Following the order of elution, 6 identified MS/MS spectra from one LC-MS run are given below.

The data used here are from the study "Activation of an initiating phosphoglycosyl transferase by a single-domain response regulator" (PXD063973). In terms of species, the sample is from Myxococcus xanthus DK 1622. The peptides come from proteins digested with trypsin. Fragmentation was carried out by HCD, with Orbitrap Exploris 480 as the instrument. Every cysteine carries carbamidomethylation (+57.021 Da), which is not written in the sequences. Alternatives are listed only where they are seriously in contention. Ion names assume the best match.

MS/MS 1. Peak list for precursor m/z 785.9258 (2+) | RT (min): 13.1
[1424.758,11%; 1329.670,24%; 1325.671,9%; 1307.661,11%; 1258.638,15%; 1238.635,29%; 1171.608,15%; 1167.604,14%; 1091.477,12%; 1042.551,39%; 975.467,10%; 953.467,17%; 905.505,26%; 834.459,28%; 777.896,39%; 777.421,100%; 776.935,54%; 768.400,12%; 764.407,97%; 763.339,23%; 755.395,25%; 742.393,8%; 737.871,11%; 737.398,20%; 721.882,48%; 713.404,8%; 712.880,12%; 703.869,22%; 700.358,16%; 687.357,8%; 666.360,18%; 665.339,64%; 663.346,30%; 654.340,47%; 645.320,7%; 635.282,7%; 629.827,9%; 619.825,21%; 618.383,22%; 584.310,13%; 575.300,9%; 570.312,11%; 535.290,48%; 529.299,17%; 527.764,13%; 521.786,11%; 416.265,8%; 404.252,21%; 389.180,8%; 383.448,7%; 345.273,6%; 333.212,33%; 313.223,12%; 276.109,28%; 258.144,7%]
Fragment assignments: y3 = 333.212; y4 = 404.252; y6 = 618.383; y8 = 834.459; y9 = 905.505; y10 = 1042.551; y10²⁺ = 521.786; y11 = 1171.608; y12 = 1258.638; y12²⁺ = 629.827; y13 = 1329.670; y13²⁺ = 665.339; y14²⁺ = 721.882; b3 = 313.223; b5 = 529.299; b6 = 666.360; b7 = 737.398; b9 = 953.467; b10²⁺ = 527.764; b11 = 1167.604; b11²⁺ = 584.310; b12 = 1238.635; b12²⁺ = 619.825; b13 = 1325.671; b13²⁺ = 663.346; b14 = 1424.758; b14²⁺ = 712.880; b11-H2O²⁺ = 575.300; b13-H2O = 1307.661; b13-H2O²⁺ = 654.340; b14-H2O²⁺ = 703.869; precursor-H2O²⁺ = 776.935; precursor-NH3²⁺ = 777.421; internal ASV = 258.144
Possible sequences: {"KLASEHATDTIASVK": "very high, 99%"}
Molecular formula: C67H115N19O24; Calculated monoisotopic mass: 1569.8362 Da; Neutral mass: 1569.837 Da

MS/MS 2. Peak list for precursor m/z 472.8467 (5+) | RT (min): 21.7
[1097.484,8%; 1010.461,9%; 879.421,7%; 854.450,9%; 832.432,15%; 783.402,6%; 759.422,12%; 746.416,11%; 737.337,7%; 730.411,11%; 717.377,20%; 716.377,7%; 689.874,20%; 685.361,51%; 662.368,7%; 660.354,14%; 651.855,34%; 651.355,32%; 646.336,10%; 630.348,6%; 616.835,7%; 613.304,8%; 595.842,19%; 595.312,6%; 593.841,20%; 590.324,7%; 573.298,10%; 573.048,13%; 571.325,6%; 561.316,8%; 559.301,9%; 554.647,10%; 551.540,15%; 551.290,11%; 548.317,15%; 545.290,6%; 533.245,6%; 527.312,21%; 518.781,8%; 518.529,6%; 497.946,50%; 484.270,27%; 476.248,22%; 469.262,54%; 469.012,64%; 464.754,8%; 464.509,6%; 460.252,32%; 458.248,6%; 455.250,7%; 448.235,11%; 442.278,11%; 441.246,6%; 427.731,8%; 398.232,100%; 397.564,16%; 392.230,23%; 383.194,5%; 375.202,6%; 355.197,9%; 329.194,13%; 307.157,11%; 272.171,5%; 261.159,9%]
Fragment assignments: y3 = 375.202; y4 = 476.248; y5 = 613.304; y5²⁺ = 307.157; y8 = 854.450; y8²⁺ = 427.731; y9²⁺ = 484.270; y10²⁺ = 548.317; y11³⁺ = 398.232
Possible sequences: {"ASMAAHELLEDPKLAGLHTEAR": "high, 90%"}
Molecular formula: C101H166N30O33S; Calculated monoisotopic mass: 2359.1954 Da; Neutral mass: 2359.197 Da

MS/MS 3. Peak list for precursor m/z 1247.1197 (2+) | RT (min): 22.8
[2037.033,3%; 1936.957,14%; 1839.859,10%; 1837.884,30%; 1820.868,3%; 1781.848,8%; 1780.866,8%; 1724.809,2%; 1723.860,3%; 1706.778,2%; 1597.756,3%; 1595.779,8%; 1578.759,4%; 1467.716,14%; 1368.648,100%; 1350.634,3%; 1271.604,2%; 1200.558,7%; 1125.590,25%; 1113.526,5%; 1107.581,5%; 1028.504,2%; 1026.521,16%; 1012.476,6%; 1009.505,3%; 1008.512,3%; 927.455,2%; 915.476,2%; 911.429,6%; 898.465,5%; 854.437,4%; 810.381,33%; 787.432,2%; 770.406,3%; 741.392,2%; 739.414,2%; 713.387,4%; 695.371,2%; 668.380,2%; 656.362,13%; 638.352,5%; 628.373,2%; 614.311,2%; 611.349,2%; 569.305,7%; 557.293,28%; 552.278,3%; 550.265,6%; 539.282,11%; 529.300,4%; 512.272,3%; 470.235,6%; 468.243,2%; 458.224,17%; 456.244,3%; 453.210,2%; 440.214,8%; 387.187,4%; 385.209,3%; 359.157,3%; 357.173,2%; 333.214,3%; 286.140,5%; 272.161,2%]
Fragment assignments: y3 = 333.214; y5 = 550.265; y7 = 810.381; y8 = 911.429; y9 = 1012.476; y10 = 1113.526; y11 = 1200.558; y12 = 1271.604; y13 = 1368.648; y14 = 1467.716; y15 = 1595.779; y17 = 1780.866; y18 = 1837.884; y19 = 1936.957; b3 = 272.161; b4 = 387.187; b5 = 458.224; b6 = 557.293; b7 = 656.362; b8 = 713.387; b9 = 770.406; b10 = 898.465; b11 = 1026.521; b12 = 1125.590; y13-H2O = 1350.634; y15-NH3 = 1578.759; b5-H2O = 440.214; b6-H2O = 539.282; b7-H2O = 638.352; b8-H2O = 695.371; b11-H2O = 1008.512; b11-NH3 = 1009.505; b12-H2O = 1107.581; a6 = 529.300; internal AVD = 286.140; internal VDAV = 385.209
Possible sequences: {"TAVDAVVGGQQVPASTTTPYGCSVK": "very high, 99%"}
Molecular formula: C106H173N29O38S; Calculated monoisotopic mass: 2492.2217 Da; Neutral mass: 2492.225 Da

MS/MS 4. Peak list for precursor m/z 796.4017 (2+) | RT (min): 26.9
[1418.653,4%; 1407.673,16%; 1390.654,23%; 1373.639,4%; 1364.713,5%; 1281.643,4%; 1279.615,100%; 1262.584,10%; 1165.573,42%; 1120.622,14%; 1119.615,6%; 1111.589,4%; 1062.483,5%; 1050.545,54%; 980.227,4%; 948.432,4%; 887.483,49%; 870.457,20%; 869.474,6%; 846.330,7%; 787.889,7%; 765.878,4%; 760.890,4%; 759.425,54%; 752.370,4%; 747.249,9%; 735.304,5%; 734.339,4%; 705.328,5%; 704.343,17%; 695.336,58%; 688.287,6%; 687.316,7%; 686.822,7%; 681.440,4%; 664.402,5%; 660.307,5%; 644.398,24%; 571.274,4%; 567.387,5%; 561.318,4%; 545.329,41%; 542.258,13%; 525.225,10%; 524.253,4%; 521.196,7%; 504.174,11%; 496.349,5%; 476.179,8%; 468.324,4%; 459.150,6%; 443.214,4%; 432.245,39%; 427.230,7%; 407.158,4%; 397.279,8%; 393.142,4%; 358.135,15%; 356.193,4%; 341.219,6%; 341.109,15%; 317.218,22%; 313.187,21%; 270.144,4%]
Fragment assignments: y3 = 317.218; y4 = 432.245; y5 = 545.329; y6 = 644.398; y7 = 759.425; y8 = 887.483; y9 = 1050.545; y10 = 1165.573; y11 = 1279.615; y12 = 1407.673; y12²⁺ = 704.343; y13²⁺ = 760.890; b3 = 313.187; b4 = 427.230; b5 = 542.258; y8-H2O = 869.474; y8-NH3 = 870.457; y11-NH3 = 1262.584; y12-NH3 = 1390.654; y12-H2O²⁺ = 695.336; y13-NH3²⁺ = 752.370; b5-NH3 = 525.225; b6-H2O = 687.316; b6-NH3 = 688.287; precursor-NH3²⁺ = 787.889; internal LQN = 356.193; internal QND = 358.135; internal NDY = 393.142; internal DYQ = 407.158; internal DVLD = 443.214; internal QNDY = 521.196
Possible sequences: {"ALQNDYQDVLDVAK": "very high, 99%"}
Molecular formula: C69H110N18O25; Calculated monoisotopic mass: 1590.7890 Da; Neutral mass: 1590.789 Da

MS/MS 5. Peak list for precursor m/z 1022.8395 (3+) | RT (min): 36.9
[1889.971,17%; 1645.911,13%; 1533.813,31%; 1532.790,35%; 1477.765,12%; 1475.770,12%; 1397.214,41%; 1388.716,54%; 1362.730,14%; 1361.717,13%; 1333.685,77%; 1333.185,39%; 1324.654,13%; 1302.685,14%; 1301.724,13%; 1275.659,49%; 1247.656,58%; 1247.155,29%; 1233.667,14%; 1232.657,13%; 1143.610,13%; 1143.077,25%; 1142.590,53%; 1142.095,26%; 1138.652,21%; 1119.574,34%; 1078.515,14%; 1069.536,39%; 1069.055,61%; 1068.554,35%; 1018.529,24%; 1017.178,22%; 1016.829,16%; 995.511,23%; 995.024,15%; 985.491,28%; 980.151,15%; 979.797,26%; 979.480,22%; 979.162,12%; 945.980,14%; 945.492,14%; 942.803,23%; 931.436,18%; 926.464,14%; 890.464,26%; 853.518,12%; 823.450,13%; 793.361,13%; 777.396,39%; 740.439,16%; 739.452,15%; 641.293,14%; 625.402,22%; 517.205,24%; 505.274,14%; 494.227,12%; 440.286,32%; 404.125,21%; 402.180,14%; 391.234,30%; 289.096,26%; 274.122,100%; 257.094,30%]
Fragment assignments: y4 = 440.286; y6 = 625.402; y7 = 739.452; y11 = 1138.652; y12 = 1301.724; y14 = 1475.770; y15 = 1532.790; y16 = 1645.911; y16²⁺ = 823.450; y18 = 1889.971; y18²⁺ = 945.492; y19²⁺ = 995.024; y20²⁺ = 1068.554; y21²⁺ = 1142.095; y23²⁺ = 1247.155; y24²⁺ = 1275.659; y25²⁺ = 1333.185; y26²⁺ = 1397.214; b2 = 274.122; b3 = 402.180; b4 = 517.205; b8 = 931.436; b9 = 1078.515; y25-NH3²⁺ = 1324.654; y26-NH3²⁺ = 1388.716; precursor-H2O³⁺ = 1016.829; precursor-NH3³⁺ = 1017.178; internal CQ = 289.096; internal CQD = 404.125; y20²⁺ isotope = 1069.055; y21²⁺ isotope = 1142.590; y23²⁺ isotope = 1247.656; y25²⁺ isotope = 1333.685
Possible sequences: {"ICQDGPLFFVEDLGSSYGTQINGKPVPK": "high, 90%"}
Molecular formula: C138H212N34O43S; Calculated monoisotopic mass: 3065.5168 Da; Neutral mass: 3065.497 Da

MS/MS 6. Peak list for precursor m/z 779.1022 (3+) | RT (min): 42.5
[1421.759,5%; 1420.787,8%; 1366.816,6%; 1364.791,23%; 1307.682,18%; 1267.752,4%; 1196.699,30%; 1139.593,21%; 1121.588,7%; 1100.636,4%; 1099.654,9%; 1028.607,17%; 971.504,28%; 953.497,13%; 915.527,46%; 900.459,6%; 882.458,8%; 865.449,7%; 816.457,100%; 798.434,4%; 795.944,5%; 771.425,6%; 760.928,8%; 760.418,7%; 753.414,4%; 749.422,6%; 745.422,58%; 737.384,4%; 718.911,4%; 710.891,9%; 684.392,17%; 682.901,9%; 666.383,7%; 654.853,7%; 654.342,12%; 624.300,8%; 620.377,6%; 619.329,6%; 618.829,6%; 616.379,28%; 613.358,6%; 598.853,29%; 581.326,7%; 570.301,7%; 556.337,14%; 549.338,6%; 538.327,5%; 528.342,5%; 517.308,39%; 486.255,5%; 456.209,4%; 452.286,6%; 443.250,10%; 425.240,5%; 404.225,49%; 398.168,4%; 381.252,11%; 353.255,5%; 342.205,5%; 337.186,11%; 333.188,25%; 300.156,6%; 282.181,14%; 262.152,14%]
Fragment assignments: y2 = 262.152; y3 = 333.188; y4 = 404.225; y5 = 517.308; y6 = 616.379; y7 = 745.422; y8 = 816.457; y9 = 915.527; y10 = 1028.607; y11 = 1099.654; y12 = 1196.699; y12²⁺ = 598.853; y14 = 1364.791; y14²⁺ = 682.901; b3 = 342.205; b4 = 443.250; b5 = 556.337; b6 = 613.358; b7 = 684.392; b8 = 771.425; b9 = 900.459; b10 = 971.504; b12 = 1139.593; b14 = 1307.682; b4-H2O = 425.240; b5-H2O = 538.327; b7-H2O = 666.383; b8-H2O = 753.414; b9-H2O = 882.458; b10-H2O = 953.497; b12-H2O = 1121.588; a5 = 528.342; internal PAL = 282.181; internal VAE = 300.156; internal APAP = 337.186; internal PALV = 381.252; internal PALVA = 452.286; internal PAPALV = 549.338; internal PALVAE = 581.326
Possible sequences: {"VLETLGASEAPAPALVAEVLAASR": "very high, 99%"}
Molecular formula: C103H175N27O34; Calculated monoisotopic mass: 2334.2795 Da; Neutral mass: 2334.285 Da